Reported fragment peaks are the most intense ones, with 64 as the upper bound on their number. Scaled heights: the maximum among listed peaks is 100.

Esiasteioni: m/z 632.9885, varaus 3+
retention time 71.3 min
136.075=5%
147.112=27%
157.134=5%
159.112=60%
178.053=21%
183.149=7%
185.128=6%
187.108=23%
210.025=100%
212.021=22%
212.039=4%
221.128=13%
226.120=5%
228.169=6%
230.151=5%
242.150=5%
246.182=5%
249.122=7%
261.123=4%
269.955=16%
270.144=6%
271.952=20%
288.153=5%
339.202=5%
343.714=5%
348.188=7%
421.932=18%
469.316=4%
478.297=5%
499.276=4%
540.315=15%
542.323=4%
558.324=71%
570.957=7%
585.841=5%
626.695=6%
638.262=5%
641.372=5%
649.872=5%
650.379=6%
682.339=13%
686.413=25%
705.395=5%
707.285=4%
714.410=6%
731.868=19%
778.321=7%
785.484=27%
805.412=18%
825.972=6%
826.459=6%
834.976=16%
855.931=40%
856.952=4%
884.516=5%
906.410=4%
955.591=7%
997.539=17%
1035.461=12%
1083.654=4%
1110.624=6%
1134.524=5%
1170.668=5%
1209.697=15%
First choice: SVTFVTKVEKAEDDSNK (prob. 99%)
Modifications: none
Bond coverage: 11 of 16
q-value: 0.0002
Measured neutral mass: 1895.944 Da
Stretches of unproven order: S1-V2, T6-K7, E12-D14, S15-N16
Annotated peaks: 147.112 y1; 159.112 a2; 187.108 b2; 270.144 b3-H2O; 288.153 b3; 348.188 y3; 570.957 y15+++; 682.339 y12++; 707.285 y6; 731.868 y13++; 778.321 y7; 805.412 y14++; 855.931 y15++; 906.410 y8; 1035.461 y9; 1134.524 y10

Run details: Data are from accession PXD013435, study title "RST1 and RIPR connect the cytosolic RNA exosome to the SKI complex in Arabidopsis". Species of origin: Arabidopsis thaliana. Enzymatic digestion was performed using trypsin. The data come from Q Exactive.